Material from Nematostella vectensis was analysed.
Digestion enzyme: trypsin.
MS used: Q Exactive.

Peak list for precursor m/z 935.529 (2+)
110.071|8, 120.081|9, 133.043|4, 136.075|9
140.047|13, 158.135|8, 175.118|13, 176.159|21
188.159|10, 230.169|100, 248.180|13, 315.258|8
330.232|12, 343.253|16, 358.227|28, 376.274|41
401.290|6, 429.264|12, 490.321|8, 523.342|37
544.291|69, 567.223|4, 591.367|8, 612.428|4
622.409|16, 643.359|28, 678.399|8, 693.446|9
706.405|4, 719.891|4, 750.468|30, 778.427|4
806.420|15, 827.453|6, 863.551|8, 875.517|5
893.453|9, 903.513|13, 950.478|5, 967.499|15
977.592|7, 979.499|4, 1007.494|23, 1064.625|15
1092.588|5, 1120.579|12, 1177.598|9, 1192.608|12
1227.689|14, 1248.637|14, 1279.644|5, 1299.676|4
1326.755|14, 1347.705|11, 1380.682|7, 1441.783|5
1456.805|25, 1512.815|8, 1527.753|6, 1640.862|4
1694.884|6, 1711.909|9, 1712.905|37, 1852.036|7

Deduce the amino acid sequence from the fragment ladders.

The precursor appears at m/z 935.529 with charge 2+; its neutral mass is 1869.043 Da.

y ions, from the C-terminus, starting at water plus a proton (19.018):
y1 376.274: +357.256 = K(+229.16)
y2 523.342: +147.068 = F
y3 622.409: +99.067 = V
y4 693.446: +71.037 = A
y5 750.468: +57.022 = G
y6 863.551: +113.083 = L/I
y7 977.592: +114.041 = N
y8 1064.625: +87.033 = S
y9 1227.689: +163.064 = Y
y10 1326.755: +99.066 = V
y11 1441.783: +115.028 = D
y12 1512.815: +71.032 = A
Between the last y ion and the whole peptide (MH+): 357.24 = Q with the terminal +229.16

Here is the b series, read from the N-terminus and starting from a proton (1.007):
b1 358.227: +357.220 = Q with the terminal +229.16
b2 429.264: +71.037 = A
b3 544.291: +115.027 = D
b4 643.359: +99.068 = V
b5 806.420: +163.061 = Y
b6 893.453: +87.033 = S
b7 1007.494: +114.041 = N
b8 1120.579: +113.085 = L/I
b9 1177.598: +57.019 = G
b10 1248.637: +71.039 = A
b11 1347.705: +99.068 = V
Taking water and the last b ion from MH+ leaves 504.34 = tentatively F + K(+229.16), order unknown

Calculated mass 1869.040 Da; matched peptide [+229.1629]-QADVYSNIGAVFK[+229.1629]. Telling L from I takes more than these masses.

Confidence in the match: near certain, 99%
Assigned peaks: 230.169 whole tag, 544.291 b3+, 376.274 y1+, 523.342 y2+, 750.468 y5+, 643.359 b4+, 358.227 b1+, 1007.494 b7+, 622.409 y3+, 806.420 b5+, 1064.625 y8+, 1227.689 y9+, 1248.637 b10+, 1326.755 y10+, 429.264 b2+, 1120.579 b8+, 330.232 a1+, 1347.705 b11+, 120.081 Imm-F, 693.446 y4+, 893.453 b6+, 136.075 Imm-Y, 1177.598 b9+, 863.551 y6+, 1512.815 y12+, 977.592 y7+, 1441.783 y11+, 1092.588 a8+, 979.499 a7+, 778.427 a5+